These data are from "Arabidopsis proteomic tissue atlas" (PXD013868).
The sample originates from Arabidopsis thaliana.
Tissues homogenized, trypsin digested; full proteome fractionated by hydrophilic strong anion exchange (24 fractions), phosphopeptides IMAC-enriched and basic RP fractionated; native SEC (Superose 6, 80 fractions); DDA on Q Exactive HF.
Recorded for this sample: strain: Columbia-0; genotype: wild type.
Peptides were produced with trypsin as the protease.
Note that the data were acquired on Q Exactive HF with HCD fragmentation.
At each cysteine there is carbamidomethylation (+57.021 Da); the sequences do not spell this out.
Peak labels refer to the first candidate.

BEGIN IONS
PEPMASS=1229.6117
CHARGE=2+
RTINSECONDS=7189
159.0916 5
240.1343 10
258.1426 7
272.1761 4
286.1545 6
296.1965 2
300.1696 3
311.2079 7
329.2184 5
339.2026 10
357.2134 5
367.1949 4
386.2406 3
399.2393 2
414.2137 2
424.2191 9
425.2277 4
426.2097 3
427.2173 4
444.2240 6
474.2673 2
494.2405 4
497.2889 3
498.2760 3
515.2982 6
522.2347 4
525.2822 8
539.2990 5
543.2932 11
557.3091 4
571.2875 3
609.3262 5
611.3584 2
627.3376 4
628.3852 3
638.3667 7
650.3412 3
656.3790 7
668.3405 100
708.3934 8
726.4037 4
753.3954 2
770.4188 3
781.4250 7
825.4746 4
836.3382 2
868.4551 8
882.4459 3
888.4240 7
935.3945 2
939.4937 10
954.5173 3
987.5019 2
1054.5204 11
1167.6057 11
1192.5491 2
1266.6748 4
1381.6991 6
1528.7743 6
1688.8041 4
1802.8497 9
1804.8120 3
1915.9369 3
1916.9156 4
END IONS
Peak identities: 367.1949 is y3, 424.2191 is y4, 571.2875 is y5, 668.3405 is y6, 781.4250 is y7, 868.4551 is y8, 939.4937 is y9, 1054.5204 is y10, 1167.6057 is y11, 1266.6748 is y12, 1381.6991 is y13, 1528.7743 is y14, 1688.8041 is y15, 1802.8497 is y16, 1915.9369 is y17, 258.1426 is b3, 357.2134 is b4, 543.2932 is b5, 656.3790 is b6, 770.4188 is b7, 1192.5491 is b10, 240.1343 is b3-18, 339.2026 is b4-18, 525.2822 is b5-18, 638.3667 is b6-18, 753.3954 is b7-17, 329.2184 is a4, 515.2982 is a5, 628.3852 is a6, 272.1761 is internal-WI-28, 286.1545 is internal-VW, 300.1696 is internal-WI, 399.2393 is internal-VWI, 414.2137 is internal-WIN, 444.2240 is internal-GTVW, 522.2347 is internal-PFGGY, 159.0916 is imm W
Peptide call: VGTVWINCFDVLDASIPFGGYK
Chance of being right: 0.99
PTMs: only the fixed ones
Precursor error: +2.0 ppm
Share of listed intensity explained: 76%
Backbone bonds with an ion: 17 of 21
Order taken from the database: V1-T3, G20-K22